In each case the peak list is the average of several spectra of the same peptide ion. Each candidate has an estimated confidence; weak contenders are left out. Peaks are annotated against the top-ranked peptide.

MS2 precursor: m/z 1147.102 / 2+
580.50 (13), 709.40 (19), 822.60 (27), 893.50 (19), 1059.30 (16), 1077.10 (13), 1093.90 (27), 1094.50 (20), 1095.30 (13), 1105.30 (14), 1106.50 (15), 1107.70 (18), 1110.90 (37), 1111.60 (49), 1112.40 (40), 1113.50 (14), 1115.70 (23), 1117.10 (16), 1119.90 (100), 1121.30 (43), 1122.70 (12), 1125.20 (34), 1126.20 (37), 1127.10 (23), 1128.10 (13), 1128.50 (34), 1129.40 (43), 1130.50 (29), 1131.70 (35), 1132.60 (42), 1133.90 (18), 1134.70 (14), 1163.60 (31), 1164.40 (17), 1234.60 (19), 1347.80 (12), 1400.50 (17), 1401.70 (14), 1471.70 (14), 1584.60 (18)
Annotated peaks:
- y5, 580.50
- y6 +E, 709.40
- y7 +L, 822.60
- y8 +A, 893.50
- y10 +NV, 1106.50
- y11 +G, 1163.60
- y12 +A, 1234.60
- y13 +L, 1347.80
- b14, 1471.70
- y11 M+1, 1164.40
Rank 1: ISWADLFILAGNVALENSGFR (prob. 90%)
Modified residues: none | Formula: C106H161N27O30 | Calculated mass: 2292.1903 Da | Intensity explained: 18% | Cleavages seen: 8 of 20 | Protein: Catalase-peroxidase (katG, P13029) | Taxon: Escherichia coli | Order not fixed by the main ion series: I1-I8, N12-V13, N17-R21

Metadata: Sample from Escherichia coli. Fragmentation type: CID. Fragment tolerance: 0.5 m/z.